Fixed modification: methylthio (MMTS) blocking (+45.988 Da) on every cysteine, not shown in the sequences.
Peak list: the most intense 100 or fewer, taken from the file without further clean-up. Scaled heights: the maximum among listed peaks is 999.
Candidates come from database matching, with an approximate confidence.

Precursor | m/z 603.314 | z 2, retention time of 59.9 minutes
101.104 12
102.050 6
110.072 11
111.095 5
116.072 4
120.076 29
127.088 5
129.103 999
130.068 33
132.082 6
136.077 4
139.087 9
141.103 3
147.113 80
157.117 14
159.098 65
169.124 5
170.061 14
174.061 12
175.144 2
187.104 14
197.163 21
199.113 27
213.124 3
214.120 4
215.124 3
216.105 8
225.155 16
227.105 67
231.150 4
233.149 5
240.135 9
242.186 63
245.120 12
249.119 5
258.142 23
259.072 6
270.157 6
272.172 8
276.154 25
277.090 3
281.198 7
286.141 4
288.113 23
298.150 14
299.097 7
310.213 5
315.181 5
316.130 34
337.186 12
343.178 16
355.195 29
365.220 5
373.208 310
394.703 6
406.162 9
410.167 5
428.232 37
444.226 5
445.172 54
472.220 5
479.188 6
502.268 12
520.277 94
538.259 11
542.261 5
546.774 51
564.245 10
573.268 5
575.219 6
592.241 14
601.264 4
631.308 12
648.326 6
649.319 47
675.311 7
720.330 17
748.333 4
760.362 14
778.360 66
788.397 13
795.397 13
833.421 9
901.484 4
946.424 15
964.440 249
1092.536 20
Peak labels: 147.113: y1 +K, 276.154: y2 +E, 373.208: y3 +P, 520.277: y4 +F, 649.319: y5 +E, 778.360: y6 +E, 964.440: y7 +W, 1092.536: y8 +K, 546.774: y8²⁺, 242.186: b2 +IK, 833.421: b6, 129.103: y1-H2O, 258.142: y2-H2O, 355.195: y3-H2O, 502.268: y4-H2O, 631.308: y5-H2O, 946.424: y7-H2O, 538.259: y8-NH3²⁺, 315.181: internal KW, 316.130: internal WE, 406.162: internal EEF, 444.226: internal KWE, 445.172: internal WEE, 573.268: internal KWEE, 592.241: internal WEEF
Sequence: IKWEEFPEK, very strong
Chemical formula: C58H84N12O16 | Matched intensity: 76% | Cleavages seen: 8 of 8 | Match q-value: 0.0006 | Observed mass: 1204.613 Da | Order taken from the database: none

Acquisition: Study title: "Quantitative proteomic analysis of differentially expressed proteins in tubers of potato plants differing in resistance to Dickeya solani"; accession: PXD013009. Source organism: Solanum tuberosum. Experimental condition: material: tuber tissue. Proteins were cut into peptides with trypsin. Measurements were performed with Q Exactive as the instrument.